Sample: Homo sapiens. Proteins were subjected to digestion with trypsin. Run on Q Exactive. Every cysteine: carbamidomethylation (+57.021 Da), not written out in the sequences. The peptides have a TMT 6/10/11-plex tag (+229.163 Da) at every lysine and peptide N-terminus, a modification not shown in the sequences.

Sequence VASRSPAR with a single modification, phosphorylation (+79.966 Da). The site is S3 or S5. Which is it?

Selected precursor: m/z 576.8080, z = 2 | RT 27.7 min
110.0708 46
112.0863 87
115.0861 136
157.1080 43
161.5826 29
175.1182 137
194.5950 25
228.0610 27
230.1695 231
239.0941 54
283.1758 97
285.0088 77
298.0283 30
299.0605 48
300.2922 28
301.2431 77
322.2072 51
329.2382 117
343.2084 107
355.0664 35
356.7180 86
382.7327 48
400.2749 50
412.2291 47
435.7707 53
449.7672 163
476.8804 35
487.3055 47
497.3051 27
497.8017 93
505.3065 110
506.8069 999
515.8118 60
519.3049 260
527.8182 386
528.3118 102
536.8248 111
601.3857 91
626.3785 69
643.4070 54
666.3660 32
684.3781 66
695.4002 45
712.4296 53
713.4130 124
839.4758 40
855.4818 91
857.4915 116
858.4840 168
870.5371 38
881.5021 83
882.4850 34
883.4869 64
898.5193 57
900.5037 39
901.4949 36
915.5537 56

The answer is S5, corresponding to VASRS(ph)PAR. The evidence from b(4)++ at 322.2072, b(3)+ at 487.3055 and b(4)+ at 643.4070 fits S5 and not S3.

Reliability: confident
Fragment annotation:
ion	m/z
immonium R-NH3	112.0863
y(1)-H2O+	157.1080
y(1)+	175.1182
cleaved tag	230.1695
a(1)+	301.2431
b(4)++	322.2072
b(1)+	329.2382
y(3)+	343.2084
b(5)-H3PO4++	356.7180
b(2)+	400.2749
y(4)-H3PO4+	412.2291
b(3)+	487.3055
prec-H3PO4++	527.8182
b(4)-NH3+	626.3785
b(4)+	643.4070
b(5)-H3PO4+	712.4296